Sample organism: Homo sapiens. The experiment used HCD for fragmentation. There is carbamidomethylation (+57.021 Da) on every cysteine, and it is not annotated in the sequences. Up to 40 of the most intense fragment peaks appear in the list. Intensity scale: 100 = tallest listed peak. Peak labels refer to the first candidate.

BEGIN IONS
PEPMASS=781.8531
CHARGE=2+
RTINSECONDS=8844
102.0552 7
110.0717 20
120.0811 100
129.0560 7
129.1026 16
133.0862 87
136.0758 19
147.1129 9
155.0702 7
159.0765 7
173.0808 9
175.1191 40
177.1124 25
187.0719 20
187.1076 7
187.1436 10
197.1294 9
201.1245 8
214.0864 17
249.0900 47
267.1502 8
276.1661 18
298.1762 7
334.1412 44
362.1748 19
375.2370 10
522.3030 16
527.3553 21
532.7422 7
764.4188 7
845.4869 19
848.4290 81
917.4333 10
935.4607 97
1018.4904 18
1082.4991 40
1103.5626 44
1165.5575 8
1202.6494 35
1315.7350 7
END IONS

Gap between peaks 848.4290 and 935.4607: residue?
The interval measures 87.0317 and matches serine (S), residue mass 87.0320.

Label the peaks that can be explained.
175.1191 = y1+ +R | 276.1661 = y2+ +T | 375.2370 = y3+ +V | 522.3030 = y4+ +F | 848.4290 = y7+ +PND | 935.4607 = y8+ +S | 1082.4991 = y9+ +M(ox) | 187.0719 = b2+ +GE | 334.1412 = b3+ +F | 532.7422 = y9-H2O++ | 159.0765 = a2+ | 201.1245 = internal VT | 362.1748 = internal DFV | 102.0552 = Imm-E | 120.0811 = Imm-F

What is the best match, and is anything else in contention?
GEFFM(ox)SPNDFVTR (secure, 99%)

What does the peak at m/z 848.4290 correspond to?
The annotation at m/z 848.4290 is y7+, which stands for the last 7 residues (PNDFVTR), charge 1+.

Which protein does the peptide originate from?
Electrogenic aspartate/glutamate antiporter SLC25A13, mitochondrial (SLC25A13, Q9UJS0), residues 31 to 43.

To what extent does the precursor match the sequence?
Using the theoretical m/z of 781.8508, one obtains an error of +2.9 ppm.